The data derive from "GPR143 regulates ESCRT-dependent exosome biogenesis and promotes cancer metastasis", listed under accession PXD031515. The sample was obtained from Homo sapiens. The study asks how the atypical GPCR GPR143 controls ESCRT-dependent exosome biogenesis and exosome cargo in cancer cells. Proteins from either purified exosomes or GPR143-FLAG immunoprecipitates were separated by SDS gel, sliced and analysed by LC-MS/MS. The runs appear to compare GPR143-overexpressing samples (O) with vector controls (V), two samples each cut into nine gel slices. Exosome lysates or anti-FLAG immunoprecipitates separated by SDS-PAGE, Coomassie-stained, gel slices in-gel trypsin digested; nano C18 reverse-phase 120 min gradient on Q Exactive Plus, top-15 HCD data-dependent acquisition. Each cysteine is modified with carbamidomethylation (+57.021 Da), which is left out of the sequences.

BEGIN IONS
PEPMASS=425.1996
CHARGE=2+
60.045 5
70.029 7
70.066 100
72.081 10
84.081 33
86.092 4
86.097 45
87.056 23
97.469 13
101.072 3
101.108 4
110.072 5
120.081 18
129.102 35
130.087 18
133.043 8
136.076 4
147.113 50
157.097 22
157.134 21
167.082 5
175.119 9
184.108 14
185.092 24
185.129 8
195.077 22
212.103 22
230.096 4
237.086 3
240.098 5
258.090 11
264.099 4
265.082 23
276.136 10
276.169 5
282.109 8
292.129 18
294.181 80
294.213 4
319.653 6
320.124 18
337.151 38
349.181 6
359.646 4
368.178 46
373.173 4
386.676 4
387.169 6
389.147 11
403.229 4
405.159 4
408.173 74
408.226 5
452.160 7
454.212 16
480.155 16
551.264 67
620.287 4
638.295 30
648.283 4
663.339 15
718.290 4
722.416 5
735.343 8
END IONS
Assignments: 70.066 [immonium P], 294.181 [y2], 551.264 [y4], 147.113 [y1], 368.178 [y6^2], 129.102 [y1-H2O], 84.081 [immonium K-NH3], 638.295 [y5], 185.092 [internal PS], 87.056 [a1], 212.103 [b2], 195.077 [b2-NH3], 157.097 [internal PS-CO], 130.087 [y1-NH3], 120.081 [immonium F], 454.212 [y3], 184.108 [a2], 258.090 [internal PC], 276.136 [y4^2], 133.043 [immonium C(cam)], 735.343 [y6], 282.109 [b3-NH3], 319.653 [y5^2], 60.045 [immonium S], 276.169 [y2-H2O], 167.082 [internal PS-H2O], 405.159 [internal PCF], 620.287 [y5-H2O], 230.096 [internal PC-CO], 101.108 [immonium K]
Proposed peptides:
- NPSPCFK	99%
Chemical formula: C37H56N10O11S
Backbone bonds with an ion: 6 of 6
Organism: Homo sapiens
Residues the ladder does not order: none